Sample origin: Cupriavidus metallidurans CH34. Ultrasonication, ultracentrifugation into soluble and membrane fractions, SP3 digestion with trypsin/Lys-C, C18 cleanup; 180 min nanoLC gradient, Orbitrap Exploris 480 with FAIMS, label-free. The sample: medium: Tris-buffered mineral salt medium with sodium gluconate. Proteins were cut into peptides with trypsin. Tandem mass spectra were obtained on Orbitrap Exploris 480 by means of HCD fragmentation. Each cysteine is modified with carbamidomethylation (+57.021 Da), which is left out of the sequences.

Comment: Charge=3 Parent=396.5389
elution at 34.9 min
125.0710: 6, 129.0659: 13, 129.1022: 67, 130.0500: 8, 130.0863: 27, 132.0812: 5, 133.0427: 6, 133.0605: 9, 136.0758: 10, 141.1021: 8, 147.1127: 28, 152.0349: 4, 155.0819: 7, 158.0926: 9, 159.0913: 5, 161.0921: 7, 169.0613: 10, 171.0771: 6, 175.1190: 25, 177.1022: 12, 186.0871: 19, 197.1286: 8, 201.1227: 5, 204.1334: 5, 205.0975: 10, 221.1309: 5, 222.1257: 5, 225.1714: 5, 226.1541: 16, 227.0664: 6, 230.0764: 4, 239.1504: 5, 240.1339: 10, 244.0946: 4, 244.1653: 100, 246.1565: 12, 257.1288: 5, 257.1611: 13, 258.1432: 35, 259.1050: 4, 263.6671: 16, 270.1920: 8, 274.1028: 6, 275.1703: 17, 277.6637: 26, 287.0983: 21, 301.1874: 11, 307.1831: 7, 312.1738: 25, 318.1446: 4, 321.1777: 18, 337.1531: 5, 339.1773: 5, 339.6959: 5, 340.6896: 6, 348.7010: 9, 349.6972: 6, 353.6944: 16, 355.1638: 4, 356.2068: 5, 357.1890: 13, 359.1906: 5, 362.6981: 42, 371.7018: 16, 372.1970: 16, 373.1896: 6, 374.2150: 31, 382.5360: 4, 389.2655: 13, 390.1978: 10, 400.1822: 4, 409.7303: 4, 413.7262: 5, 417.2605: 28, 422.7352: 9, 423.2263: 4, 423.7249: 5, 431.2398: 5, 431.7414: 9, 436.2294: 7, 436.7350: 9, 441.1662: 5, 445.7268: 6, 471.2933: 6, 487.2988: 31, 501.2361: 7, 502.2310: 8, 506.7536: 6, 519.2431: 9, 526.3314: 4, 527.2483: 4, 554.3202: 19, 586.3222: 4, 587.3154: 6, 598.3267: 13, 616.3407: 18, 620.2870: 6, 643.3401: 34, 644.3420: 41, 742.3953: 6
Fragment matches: 175.12 is y1 +R, 246.16 is y2 +A, 374.22 is y3 +Q, 487.30 is y4 +I, 616.34 is y5 +E, 186.09 is b2 +GQ, 356.21 is y3-H2O, 357.19 is y3-NH3, 598.33 is y5-H2O, 413.73 is y7-H2O^2, 169.06 is b2-NH3, 158.09 is a2
Hits:
#1 GQASDIEIQAR, 0.99
Chemical formula: C48H82N16O19
Share of listed intensity explained: 15%
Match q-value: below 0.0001
Taxon: Cupriavidus metallidurans
Order not shown by the fragments: G1-Q2, A3-I6
Likely co-fragmented peptide: RLFHSTFATEDQK [z=4] - 147.11 is y1, 270.19 is b2, 275.17 is y2, 390.20 is y3, 417.26 is b3, 519.24 is y4, 554.32 is b4, 620.29 is y5, 742.40 is b6